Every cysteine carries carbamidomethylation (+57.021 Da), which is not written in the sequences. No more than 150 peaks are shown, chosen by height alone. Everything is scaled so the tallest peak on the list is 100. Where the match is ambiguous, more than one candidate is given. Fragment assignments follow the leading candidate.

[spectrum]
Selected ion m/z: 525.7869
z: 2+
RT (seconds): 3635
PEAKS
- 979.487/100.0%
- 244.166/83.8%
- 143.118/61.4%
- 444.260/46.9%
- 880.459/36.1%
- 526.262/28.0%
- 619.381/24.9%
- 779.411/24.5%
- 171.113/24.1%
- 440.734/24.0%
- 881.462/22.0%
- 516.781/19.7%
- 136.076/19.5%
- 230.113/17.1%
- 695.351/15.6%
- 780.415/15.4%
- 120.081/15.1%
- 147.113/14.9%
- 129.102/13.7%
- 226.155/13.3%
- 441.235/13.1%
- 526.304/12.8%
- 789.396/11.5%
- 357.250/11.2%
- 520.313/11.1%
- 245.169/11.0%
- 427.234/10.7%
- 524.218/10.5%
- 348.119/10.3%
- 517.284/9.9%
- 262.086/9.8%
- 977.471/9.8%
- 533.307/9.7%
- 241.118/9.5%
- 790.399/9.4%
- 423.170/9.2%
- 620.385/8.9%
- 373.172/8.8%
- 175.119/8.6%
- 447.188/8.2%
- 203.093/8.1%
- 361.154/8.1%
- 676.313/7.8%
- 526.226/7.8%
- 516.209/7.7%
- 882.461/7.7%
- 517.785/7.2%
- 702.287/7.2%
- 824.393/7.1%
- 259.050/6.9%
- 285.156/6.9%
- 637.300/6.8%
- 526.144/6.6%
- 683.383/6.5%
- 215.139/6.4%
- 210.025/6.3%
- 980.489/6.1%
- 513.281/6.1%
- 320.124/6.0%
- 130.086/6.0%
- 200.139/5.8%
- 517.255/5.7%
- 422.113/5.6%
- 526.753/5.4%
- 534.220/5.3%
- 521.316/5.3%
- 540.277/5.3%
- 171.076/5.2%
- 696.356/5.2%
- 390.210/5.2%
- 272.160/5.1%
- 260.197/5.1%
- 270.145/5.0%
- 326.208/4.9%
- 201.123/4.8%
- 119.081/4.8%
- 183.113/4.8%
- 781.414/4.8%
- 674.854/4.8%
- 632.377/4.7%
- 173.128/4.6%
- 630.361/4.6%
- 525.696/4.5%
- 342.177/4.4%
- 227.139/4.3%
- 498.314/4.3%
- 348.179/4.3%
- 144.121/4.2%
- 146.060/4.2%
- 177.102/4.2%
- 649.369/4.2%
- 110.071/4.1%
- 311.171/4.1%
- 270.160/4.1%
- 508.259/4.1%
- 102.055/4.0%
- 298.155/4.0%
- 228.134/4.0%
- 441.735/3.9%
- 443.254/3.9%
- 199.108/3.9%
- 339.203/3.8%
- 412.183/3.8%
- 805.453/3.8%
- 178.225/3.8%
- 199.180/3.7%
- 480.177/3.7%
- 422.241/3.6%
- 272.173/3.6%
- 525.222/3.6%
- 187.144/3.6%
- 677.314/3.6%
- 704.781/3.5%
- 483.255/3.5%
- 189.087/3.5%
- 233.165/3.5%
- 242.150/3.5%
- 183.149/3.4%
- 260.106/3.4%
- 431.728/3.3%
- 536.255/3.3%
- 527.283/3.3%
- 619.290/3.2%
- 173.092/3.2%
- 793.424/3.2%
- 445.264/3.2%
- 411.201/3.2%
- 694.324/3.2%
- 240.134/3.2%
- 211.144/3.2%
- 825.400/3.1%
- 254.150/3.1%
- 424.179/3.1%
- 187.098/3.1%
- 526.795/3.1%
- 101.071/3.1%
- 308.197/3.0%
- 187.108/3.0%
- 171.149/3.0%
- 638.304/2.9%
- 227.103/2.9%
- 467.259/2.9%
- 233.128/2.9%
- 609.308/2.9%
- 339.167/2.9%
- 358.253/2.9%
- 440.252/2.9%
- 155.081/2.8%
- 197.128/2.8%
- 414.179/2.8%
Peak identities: 147.113 y1 +K | 244.166 y2 +P | 357.250 y3 +I | 520.313 y4 +Y | 619.381 y5 +V | 779.411 y6 +C | 390.210 y6++ | 880.459 y7 +T | 440.734 y7++ | 171.113 b2 +GL | 272.160 b3 +T | 694.324 b6 +CVY | 129.102 y1-H2O | 130.086 y1-NH3 | 226.155 y2-H2O | 227.139 y2-NH3 | 431.728 y7-H2O++ | 254.150 b3-H2O | 414.179 b4-H2O | 676.313 b6-H2O | 789.396 b7-H2O | 143.118 a2 | 516.781 prec-H2O++ | 361.154 internal TCV | 423.170 internal CVY | 524.218 internal TCVY | 536.255 internal CVYI | 136.076 imm(Y) | 144.121 a2 isotope | 245.169 y2 isotope | 358.253 y3 isotope | 441.235 y7++ isotope | 441.735 y7++ 2nd isotope | 517.284 prec-H2O++ isotope | 517.785 prec-H2O++ 2nd isotope | 521.316 y4 isotope | 525.222 internal TCVY isotope | 620.385 y5 isotope | 677.314 b6-H2O isotope | 780.415 y6 isotope | 781.414 y6 2nd isotope | 790.399 b7-H2O isotope | 881.462 y7 isotope | 882.461 y7 2nd isotope
Sequence: GLTCVYIPK, 99%
Modifications: only the fixed ones | Elemental formula: C48H79N11O13S | Theoretical neutral mass: 1049.5580 Da | Backbone bonds with an ion: 7 of 8 | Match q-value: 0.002 | From protein: Nephronectin (NPNT, Q6UXI9) | Observed mass: 1049.559 Da | Order not shown by the fragments: G1-L2

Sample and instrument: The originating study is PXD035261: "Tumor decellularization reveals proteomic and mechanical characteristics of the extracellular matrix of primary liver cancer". Sample species: Homo sapiens. The peptides come from proteins digested with trypsin. Which instrument and fragmentation? Orbitrap Fusion Lumos and HCD.